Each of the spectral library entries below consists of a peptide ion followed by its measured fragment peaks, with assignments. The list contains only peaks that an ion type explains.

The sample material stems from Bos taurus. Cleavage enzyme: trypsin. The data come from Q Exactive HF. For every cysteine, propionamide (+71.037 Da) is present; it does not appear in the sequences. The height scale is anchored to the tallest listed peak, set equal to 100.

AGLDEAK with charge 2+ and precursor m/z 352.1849
- 84.045 | 3 <imm(E-H2O)>
- 84.081 | 9 <imm(K-NH3)>
- 86.097 | 100 <imm(L/I)>
- 101.071 | 9 <a2>
- 102.055 | 3 <imm(E)>
- 129.066 | 12 <b2>
- 129.102 | 11 <y1-H2O>
- 130.087 | 5 <y1-NH3>
- 143.118 | 4 <int(GL-CO)>
- 147.113 | 10 <y1>
- 171.113 | 2 <int(GL)>
- 200.139 | 1 <y2-H2O>
- 201.124 | 2 <y2-NH3>
- 214.157 | 1 <a3>
- 218.150 | 11 <y2>
- 229.118 | 1 <int(LD)>
- 242.150 | 8 <b3>
- 245.077 | 2 <int(DE)>
- 288.156 | 3 <y5(2+)>
- 316.113 | 2 <int(DEA)>
- 329.185 | 3 <y3-H2O>
- 347.193 | 3 <y3>
- 462.215 | 12 <y4>
- 575.304 | 7 <y5>
- 632.324 | 15 <y6>
Probability: 0.99

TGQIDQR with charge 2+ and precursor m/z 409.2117
- 74.061 | 61 <a1>
- 84.045 | 41 <imm(Q-NH3)>
- 86.097 | 100 <imm(L/I)>
- 88.040 | 41 <imm(D)>
- 101.071 | 64 <imm(Q)>
- 131.082 | 16 <a2>
- 159.076 | 32 <b2>
- 175.119 | 59 <y1>
- 259.144 | 8 <a3>
- 287.134 | 14 <b3>
- 303.177 | 56 <y2>
- 321.173 | 18 <y5-H2O(2+)>
- 321.668 | 7 <y5-NH3(2+)>
- 400.204 | 17 <prec-H2O(2+)>
- 400.699 | 31 <prec-NH3(2+)>
- 418.204 | 19 <y3>
- 531.288 | 30 <y4>
- 659.351 | 8 <y5>
Probability: 0.99

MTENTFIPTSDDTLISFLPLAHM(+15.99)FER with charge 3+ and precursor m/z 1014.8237
- 215.085 | 11 <b2-H2O>
- 216.098 | 11 <int(NT)>
- 231.098 | 7 <int(TE)>
- 233.095 | 11 <b2>
- 244.093 | 5 <int(EN)>
- 249.123 | 6 <int(TF)>
- 327.130 | 13 <int(TEN-H2O)>
- 344.126 | 9 <b3-H2O>
- 345.142 | 14 <int(TEN)>
- 362.140 | 6 <b3>
- 363.168 | 9 <int(NTF)>
- 401.169 | 17 <int(PTSD)>
- 451.231 | 4 <y3>
- 476.181 | 9 <b4>
- 508.755 | 7 <y8(2+)>
- 516.192 | 27 <int(PTSDD)>
- 559.215 | 13 <b5-H2O>
- 560.209 | 6 <b5-NH3>
- 577.223 | 12 <b5>
- 598.262 | 7 <y4>
- 671.328 | 10 <y5-CH4SO>
- 696.306 | 5 <a6>
- 706.280 | 19 <b6-H2O>
- 707.274 | 15 <b6-NH3>
- 724.294 | 10 <b6>
- 735.320 | 12 <y5>
- 742.365 | 4 <y6-CH4SO>
- 806.354 | 10 <y6>
- 809.385 | 4 <a7>
- 819.367 | 16 <b7-H2O>
- 820.363 | 22 <b7-NH3>
- 837.379 | 11 <b7>
- 952.499 | 50 <y8-CH4SO>
- 1016.496 | 100 <y8>
- 1065.587 | 14 <y9-CH4SO>
- 1071.546 | 29 <y19-CH4SO(2+)>
- 1094.530 | 6 <y19-H2O(2+)>
- 1095.042 | 14 <y19-NH3(2+)>
- 1103.548 | 76 <y19(2+)>
- 1128.090 | 6 <y20-CH4SO(2+)>
- 1128.583 | 10 <y20-CH4SO(2+)+i>
- 1129.583 | 29 <y9>
- 1160.100 | 14 <y20(2+)>
- 1212.644 | 9 <y10-CH4SO>
- 1233.618 | 6 <y21(2+)>
- 1276.656 | 19 <y10>
- 1299.685 | 34 <y11-CH4SO>
- 1363.682 | 51 <y11>
- 1412.765 | 17 <y12-CH4SO>
- 1476.764 | 22 <y12>
- 1525.848 | 4 <y13-CH4SO>
- 1589.848 | 7 <y13>
- 1690.894 | 5 <y14>
Probability: 0.99